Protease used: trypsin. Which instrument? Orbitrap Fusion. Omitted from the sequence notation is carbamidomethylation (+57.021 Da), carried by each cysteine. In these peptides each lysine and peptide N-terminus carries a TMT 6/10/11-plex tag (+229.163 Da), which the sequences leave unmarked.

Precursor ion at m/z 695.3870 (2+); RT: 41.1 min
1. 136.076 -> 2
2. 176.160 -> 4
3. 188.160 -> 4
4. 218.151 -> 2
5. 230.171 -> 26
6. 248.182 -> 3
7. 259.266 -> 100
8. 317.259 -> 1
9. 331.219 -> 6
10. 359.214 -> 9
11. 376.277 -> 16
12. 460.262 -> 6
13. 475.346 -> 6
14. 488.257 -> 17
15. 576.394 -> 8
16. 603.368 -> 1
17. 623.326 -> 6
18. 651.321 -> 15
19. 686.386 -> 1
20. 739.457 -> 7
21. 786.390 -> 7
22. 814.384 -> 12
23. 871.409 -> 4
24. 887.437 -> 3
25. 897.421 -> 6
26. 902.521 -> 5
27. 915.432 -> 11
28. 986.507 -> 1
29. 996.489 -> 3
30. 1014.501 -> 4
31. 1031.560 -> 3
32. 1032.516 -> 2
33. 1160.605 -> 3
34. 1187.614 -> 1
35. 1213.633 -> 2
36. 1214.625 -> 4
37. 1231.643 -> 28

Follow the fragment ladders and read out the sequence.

Precursor (2+) at m/z 695.3870: neutral mass 1388.759 Da.

Take water plus a proton (19.018) as the start and read the y series from the C-terminus:
y1 376.277: +357.259 = K(+229.16)
y2 475.346: +99.069 = V
y3 576.394: +101.048 = T
y4 739.457: +163.063 = Y
y5 902.521: +163.064 = Y
y6 1031.560: +129.039 = E
Between the last y ion and the whole peptide (MH+): 358.21 = E with the terminal +229.16

b-ion series, N-terminus onward, starting at 1.007 (a proton):
b1 359.214: +358.207 = E with the terminal +229.16
b2 488.257: +129.043 = E
b3 651.321: +163.064 = Y
b4 814.384: +163.063 = Y
b5 915.432: +101.048 = T
b6 1014.501: +99.069 = V
The whole peptide (MH+ - H2O) lies 357.26 above the last b ion, matching K(+229.16)

Assigned peptide EEYYTVK, theoretical mass 1388.759 Da.

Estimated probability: 0.99
What each peak is:
| m/z | ion |
|---|---|
| 136.076 | Y immonium |
| 230.171 | cleaved tag |
| 331.219 | a1 |
| 359.214 | b1 |
| 376.277 | y1 |
| 460.262 | a2 |
| 475.346 | y2 |
| 488.257 | b2 |
| 576.394 | y3 |
| 623.326 | a3 |
| 651.321 | b3 |
| 686.386 | prec-H2O++ |
| 739.457 | y4 |
| 786.390 | a4 |
| 814.384 | b4 |
| 887.437 | a5 |
| 897.421 | b5-H2O |
| 902.521 | y5 |
| 915.432 | b5 |
| 986.507 | a6 |
| 996.489 | b6-H2O |
| 1014.501 | b6 |
| 1031.560 | y6 |